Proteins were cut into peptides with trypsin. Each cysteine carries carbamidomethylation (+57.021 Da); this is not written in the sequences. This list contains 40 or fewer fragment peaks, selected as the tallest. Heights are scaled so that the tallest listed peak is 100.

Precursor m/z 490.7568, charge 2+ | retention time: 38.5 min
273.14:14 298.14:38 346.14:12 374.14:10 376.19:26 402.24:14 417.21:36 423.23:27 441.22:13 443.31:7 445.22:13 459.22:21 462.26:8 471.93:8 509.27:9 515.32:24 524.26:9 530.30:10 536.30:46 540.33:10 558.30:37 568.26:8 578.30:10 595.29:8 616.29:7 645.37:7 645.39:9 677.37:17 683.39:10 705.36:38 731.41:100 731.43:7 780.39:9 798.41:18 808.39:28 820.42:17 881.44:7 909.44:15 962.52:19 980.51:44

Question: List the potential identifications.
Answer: VTSRNFEK (90%)

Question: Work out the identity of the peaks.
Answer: y3+ (423.23), y7++ (441.22), a5+ (530.30), b5+ (558.30), a6+ (677.37), b6+ (705.36), y6+ (780.39), y7+ (881.44), precursor+ (980.51)

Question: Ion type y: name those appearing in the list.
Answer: y3, y6 and y7.

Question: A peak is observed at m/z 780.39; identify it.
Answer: The ion y6+ accounts for m/z 780.39: the last 6 residues (SRNFEK), charge 1+.

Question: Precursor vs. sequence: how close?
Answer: Theoretical m/z 490.7616; mass error -9.8 ppm.